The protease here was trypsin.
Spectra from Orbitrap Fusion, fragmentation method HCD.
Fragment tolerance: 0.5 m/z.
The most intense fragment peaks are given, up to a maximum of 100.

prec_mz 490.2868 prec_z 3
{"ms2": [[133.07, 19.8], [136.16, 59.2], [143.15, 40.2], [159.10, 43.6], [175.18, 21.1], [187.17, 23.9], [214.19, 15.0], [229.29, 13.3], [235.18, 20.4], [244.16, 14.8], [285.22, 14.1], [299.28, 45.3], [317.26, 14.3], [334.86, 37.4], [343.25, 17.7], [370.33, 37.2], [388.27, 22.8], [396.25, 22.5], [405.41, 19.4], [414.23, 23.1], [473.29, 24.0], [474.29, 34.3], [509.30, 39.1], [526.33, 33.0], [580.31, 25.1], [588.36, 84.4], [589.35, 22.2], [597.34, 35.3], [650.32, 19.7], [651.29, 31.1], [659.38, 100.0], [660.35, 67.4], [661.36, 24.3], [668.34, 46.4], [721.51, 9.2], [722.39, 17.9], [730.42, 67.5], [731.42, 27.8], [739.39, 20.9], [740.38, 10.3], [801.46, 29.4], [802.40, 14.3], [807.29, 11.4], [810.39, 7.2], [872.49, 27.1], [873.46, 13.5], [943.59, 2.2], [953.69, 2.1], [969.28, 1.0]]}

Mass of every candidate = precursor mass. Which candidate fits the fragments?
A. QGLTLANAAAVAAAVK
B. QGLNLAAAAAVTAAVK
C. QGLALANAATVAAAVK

B, namely QGLNLAAAAAVTAAVK. b and y ion matches: 4 for A, 15 for B and 11 for C.

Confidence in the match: 99%
Peak labels: 159.10: y3++, 317.26: y3+, 334.86: b7++, 370.33: b8++, 388.27: y4+, 396.25: b4-NH3+, 509.30: b5-NH3+, 526.33: b5+, 580.31: b6-NH3+, 588.36: y6+, 589.35: y6+ isotope, 597.34: b6+, 650.32: b7-H2O+, 651.29: b7-NH3+, 659.38: y7+, 668.34: b7+, 722.39: b8-NH3+, 730.42: y8+, 731.42: y8+ isotope, 739.39: b8+, 740.38: b8+ isotope, 801.46: y9+, 802.40: y9+ isotope, 810.39: b9+, 872.49: y10+, 873.46: y10+ isotope, 943.59: y11+